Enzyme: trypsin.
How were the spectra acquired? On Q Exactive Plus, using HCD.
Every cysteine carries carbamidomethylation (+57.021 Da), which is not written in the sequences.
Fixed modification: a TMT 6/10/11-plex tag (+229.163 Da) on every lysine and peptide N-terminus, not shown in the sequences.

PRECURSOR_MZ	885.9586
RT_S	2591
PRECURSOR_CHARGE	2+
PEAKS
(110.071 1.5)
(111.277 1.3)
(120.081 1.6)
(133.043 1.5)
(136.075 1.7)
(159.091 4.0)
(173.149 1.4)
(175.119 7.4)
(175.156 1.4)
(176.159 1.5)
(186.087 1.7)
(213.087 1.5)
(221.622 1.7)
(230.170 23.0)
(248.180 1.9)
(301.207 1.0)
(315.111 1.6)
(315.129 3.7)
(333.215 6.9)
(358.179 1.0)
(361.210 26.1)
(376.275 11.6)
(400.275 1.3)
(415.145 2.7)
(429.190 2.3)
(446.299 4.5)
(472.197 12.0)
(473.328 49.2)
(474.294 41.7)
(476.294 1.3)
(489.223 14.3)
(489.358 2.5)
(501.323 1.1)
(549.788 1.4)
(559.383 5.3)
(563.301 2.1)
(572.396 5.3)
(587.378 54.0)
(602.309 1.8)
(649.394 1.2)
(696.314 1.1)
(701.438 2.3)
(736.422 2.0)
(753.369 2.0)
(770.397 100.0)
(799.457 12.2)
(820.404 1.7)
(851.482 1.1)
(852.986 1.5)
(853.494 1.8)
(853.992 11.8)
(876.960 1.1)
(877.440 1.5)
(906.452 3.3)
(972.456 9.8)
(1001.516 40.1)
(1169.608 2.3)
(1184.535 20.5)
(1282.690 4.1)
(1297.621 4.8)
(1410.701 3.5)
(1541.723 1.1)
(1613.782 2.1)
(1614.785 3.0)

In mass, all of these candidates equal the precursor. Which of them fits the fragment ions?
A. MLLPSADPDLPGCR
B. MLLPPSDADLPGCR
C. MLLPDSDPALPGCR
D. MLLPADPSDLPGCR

Answer: C

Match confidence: confident
Ions assigned: 175.119 y1 +R, 489.223 y4 +PGC, 602.309 y5 +L, 770.397 y7 +PA, 972.456 y9 +SD, 1184.535 y11 +PD, 1297.621 y12 +L, 1410.701 y13 +L, 361.210 b1 +M, 474.294 b2 +L, 587.378 b3 +L, 799.457 b5 +PD, 1001.516 b7 +SD, 1169.608 b9 +PA, 1282.690 b10 +L, 472.197 y4-NH3, 753.369 y7-NH3, 333.215 a1, 446.299 a2, 559.383 a3, 877.440 precursor-NH3²⁺, 213.087 internal PD, 315.111 internal PGC, 415.145 internal PDSD, 133.043 C(cam) immonium, 230.170 cleaved tag